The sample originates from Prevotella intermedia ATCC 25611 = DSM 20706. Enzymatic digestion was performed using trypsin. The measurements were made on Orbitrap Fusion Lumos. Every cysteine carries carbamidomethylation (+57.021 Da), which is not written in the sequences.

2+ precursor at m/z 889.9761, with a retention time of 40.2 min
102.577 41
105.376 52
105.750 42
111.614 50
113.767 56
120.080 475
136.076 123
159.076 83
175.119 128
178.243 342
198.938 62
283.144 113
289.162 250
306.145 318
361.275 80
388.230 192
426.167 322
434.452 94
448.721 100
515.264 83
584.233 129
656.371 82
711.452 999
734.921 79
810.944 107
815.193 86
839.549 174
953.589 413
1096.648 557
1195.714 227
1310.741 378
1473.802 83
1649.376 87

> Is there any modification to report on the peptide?
Yes, this peptide carries methylation on E7.

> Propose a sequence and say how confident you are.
{"SAFYDVE(+14.02)NKPLIVGGR": 0.90}

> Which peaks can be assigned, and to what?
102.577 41 none
105.376 52 none
105.750 42 none
111.614 50 none
113.767 56 none
120.080 475 imm. F
136.076 123 imm. Y
159.076 83 b2
175.119 128 y1
178.243 342 none
198.938 62 none
283.144 113 none
289.162 250 y3
306.145 318 b3
361.275 80 none
388.230 192 y4
426.167 322 int(FYD)
434.452 94 none
448.721 100 none
515.264 83 none
584.233 129 b5
656.371 82 none
711.452 999 y7
734.921 79 none
810.944 107 y14++
815.193 86 none
839.549 174 y8
953.589 413 y9
1096.648 557 y10
1195.714 227 y11
1310.741 378 y12
1473.802 83 y13
1649.376 87 none

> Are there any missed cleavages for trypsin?
It has none.

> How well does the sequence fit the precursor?
Calculated m/z 889.9754 implies an error of +0.8 ppm.

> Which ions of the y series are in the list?
y1, y3, y4, y7, y8, y9, y10, y11, y12, y13 and y14.